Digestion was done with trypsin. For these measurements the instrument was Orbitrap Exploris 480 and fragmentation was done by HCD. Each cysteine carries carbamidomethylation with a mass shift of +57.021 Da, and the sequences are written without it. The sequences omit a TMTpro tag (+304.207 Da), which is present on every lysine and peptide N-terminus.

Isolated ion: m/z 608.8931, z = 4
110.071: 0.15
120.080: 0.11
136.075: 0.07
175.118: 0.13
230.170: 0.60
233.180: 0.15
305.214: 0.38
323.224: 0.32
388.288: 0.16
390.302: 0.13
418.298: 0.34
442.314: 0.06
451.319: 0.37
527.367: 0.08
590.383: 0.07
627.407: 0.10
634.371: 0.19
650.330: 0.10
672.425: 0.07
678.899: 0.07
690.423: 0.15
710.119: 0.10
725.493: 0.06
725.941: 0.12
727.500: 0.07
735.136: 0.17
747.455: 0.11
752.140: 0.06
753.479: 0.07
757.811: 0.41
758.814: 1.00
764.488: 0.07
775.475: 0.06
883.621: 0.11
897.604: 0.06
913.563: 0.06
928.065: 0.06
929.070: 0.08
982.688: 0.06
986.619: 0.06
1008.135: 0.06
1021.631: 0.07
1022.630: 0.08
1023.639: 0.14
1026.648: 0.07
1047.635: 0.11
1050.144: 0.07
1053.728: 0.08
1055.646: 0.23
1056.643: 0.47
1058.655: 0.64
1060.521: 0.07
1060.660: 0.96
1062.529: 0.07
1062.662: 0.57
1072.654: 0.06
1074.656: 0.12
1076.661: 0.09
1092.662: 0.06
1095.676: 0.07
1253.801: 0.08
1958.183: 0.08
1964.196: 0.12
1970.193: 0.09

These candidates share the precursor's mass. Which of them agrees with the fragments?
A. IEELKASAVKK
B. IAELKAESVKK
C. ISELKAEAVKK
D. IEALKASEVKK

Choice C (ISELKAEAVKK).

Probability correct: 99%
Assignments:
- cleaved tag, 305.214
- a1+, 390.302
- b1+, 418.298
- y2++, 442.314
- y1+, 451.319
- y4++, 527.367
- b5++, 590.383
- y6++, 627.407
- b3+, 634.371
- y10+++, 672.425
- b7++, 690.423
- b8++, 725.941
- b4+, 747.455
- b9++, 775.475
- y2+, 883.621
- y3+, 982.688
- y10++, 1008.135
- y4+, 1053.728
- y6+, 1253.801